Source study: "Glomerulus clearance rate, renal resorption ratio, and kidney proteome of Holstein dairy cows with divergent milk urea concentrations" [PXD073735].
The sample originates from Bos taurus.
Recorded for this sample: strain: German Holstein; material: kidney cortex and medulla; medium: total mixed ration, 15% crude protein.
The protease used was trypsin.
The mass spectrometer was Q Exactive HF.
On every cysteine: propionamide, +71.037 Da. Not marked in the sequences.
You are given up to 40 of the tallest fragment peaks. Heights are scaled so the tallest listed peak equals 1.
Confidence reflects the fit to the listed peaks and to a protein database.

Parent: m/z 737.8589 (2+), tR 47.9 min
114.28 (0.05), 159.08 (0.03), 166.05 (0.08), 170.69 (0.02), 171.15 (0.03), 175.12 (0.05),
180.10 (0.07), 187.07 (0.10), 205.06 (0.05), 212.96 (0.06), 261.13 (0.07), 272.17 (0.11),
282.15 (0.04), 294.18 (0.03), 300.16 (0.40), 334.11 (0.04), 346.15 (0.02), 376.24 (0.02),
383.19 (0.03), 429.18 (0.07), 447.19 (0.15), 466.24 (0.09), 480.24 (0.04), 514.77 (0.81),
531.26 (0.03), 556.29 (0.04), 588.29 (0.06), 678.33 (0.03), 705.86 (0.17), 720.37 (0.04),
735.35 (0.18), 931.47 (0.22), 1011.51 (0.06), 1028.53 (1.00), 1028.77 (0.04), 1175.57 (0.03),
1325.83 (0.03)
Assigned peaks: 175.12 is y1 +R, 531.26 is y4 +NQN, 678.33 is y5 +F, 735.35 is y6 +G, 931.47 is y8 +PV, 466.24 is y8(2+), 1028.53 is y9 +P, 514.77 is y9(2+), 588.29 is y10(2+) +M[Oxidation], 187.07 is b2 +GE, 300.16 is b3 +I, 447.19 is b4 +M[Oxidation], 1011.51 is y9-NH3, 556.29 is y10-CH4SO(2+), 282.15 is b3-H2O, 429.18 is b4-H2O, 480.24 is b5-CH4SO, 159.08 is a2, 705.86 is precursor-CH4SO(2+), 261.13 is int(IM[Oxidation]), 294.18 is int(PPV)
Best candidate: GEIM[Oxidation]PPVGFNQNR - very strong, 99%
Elemental formula: C63H99N19O20S
Theoretical neutral mass: 1473.7034 Da
Source protein: ACOT2 protein (ACOT2, A6QQA9)
Residues: 312-324
Organism: Bos taurus
Observed mass: 1473.703 Da
Order not shown by the fragments: G1-E2, P6-V7, N10-N12